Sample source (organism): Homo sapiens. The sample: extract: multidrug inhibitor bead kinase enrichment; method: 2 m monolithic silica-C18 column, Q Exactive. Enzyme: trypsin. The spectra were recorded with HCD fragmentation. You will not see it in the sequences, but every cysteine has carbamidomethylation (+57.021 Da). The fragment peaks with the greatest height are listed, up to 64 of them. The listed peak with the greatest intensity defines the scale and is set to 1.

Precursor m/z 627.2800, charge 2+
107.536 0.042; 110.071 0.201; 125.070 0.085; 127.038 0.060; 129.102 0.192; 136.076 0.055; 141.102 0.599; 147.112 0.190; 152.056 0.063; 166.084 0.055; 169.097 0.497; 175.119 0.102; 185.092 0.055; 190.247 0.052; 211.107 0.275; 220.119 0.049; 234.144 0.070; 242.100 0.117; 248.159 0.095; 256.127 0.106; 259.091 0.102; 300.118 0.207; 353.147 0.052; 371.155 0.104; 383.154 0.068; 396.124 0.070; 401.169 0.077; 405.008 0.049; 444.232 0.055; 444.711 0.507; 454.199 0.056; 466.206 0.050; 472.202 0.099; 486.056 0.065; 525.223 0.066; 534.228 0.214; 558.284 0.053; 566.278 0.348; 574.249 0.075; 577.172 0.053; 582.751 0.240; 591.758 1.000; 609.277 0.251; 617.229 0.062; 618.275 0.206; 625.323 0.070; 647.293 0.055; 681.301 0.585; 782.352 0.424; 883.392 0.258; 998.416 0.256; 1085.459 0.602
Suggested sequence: APSDTTN(+0.98)GTSSSK
Certainty: secure
Chemical formula: C48H80N14O25
Theoretical neutral mass: 1252.5419 Da
Mass error: +2.8 ppm
Bonds covered: 9 of 12
Protein match: MAP/microtubule affinity-regulating kinase 4 (MARK4, Q96L34)
Measured neutral mass: 1252.545 Da
Order not fixed by the main ion series: G8-S11
Labelled peaks:
| m/z | ion |
|---|---|
| 591.758 | y12^2 |
| 1085.459 | y11 |
| 141.102 | a2 |
| 681.301 | y7 |
| 169.097 | b2 |
| 782.352 | y8 |
| 566.278 | y6 |
| 883.392 | y9 |
| 998.416 | y10 |
| 582.751 | y12-H2O^2 |
| 534.228 | y11-H2O^2 |
| 300.118 | int PSD |
| 618.275 | parent-H2O^2 |
| 129.102 | y1-H2O |
| 147.112 | y1 |
| 256.127 | b3 |
| 371.155 | b4 |
| 472.202 | b5 |
| 401.169 | int PSDT |
| 234.144 | y2 |
| 454.199 | b5-H2O |
| 185.092 | int PS |
| 353.147 | b4-H2O |